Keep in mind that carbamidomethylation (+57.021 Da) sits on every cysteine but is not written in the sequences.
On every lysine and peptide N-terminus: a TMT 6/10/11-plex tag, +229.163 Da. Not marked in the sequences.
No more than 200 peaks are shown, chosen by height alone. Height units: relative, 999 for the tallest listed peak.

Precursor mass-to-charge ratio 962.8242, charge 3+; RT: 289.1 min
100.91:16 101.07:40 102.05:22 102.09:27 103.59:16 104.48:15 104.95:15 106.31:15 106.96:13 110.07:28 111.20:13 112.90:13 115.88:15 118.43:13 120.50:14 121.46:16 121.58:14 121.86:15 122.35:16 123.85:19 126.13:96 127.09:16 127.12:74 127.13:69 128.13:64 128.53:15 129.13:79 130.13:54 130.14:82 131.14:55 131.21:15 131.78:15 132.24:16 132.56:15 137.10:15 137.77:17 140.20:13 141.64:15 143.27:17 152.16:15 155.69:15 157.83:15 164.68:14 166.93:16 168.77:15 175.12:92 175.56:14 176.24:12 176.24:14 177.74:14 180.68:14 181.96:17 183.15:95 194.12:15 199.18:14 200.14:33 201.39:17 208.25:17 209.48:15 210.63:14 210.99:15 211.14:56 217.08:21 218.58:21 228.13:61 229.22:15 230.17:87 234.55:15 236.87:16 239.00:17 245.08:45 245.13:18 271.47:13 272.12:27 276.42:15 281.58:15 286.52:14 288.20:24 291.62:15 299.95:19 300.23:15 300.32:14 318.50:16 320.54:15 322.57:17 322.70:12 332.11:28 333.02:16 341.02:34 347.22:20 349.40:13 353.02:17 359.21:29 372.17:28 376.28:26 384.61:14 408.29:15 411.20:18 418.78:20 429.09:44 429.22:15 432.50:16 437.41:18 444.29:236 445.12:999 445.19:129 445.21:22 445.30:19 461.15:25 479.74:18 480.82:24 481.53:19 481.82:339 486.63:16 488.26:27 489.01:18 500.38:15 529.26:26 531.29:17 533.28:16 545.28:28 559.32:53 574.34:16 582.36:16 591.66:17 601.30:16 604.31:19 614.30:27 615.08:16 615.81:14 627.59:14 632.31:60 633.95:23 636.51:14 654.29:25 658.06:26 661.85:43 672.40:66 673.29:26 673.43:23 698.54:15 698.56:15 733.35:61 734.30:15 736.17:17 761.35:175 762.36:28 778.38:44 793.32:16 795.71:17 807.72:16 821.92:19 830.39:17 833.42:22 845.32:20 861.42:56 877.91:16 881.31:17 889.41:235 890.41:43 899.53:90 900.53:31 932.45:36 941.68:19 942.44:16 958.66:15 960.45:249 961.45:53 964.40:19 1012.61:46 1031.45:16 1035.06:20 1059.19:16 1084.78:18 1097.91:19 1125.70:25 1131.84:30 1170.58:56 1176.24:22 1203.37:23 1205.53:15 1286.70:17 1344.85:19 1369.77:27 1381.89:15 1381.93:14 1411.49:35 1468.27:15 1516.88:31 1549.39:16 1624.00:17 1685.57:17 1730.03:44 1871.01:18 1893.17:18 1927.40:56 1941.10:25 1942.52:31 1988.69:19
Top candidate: EEGSEQAPLMSEDELINIIDGVLR
Confidence in the match: 99%
Chemical formula: C120[13C]4H205N30[15N]O45S
Precursor neutral mass: 2885.451 Da
Assignments:
y_1 175.12
y_2 288.20
y_4 444.29
y_5 559.32
y_6 672.40
y_8 899.53
y_9 1012.61
y_10 1125.70
y_12 1369.77
b_1 359.21
b_2 488.26
b_3 545.28
b_4 632.31
b_5 761.35
b_6 889.41
b_7 960.45
b_9 1170.58
b_4-H2O 614.30
b_7-H2O 942.44
a_4 604.31
a_5 733.35
a_6 861.42
a_7 932.45
int DGV 272.12
int SED 332.11
int PLMS 429.22
int SEDE 461.15
int PLMSED 673.29
imm(Q) 101.07
imm(E) 102.05
whole tag 230.17
reporter 126.13
reporter 127.12
reporter 127.13
reporter 128.13
reporter 129.13
reporter 130.13
reporter 130.14
reporter 131.14
b_5 13C 762.36
b_6 13C 890.41
y_8 13C 900.53
b_7 13C 961.45

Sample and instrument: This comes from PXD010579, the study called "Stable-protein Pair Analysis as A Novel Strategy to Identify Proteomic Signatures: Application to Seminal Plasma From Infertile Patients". Sample origin: Homo sapiens. The protease here was trypsin. Setup: LTQ Orbitrap Velos, HCD.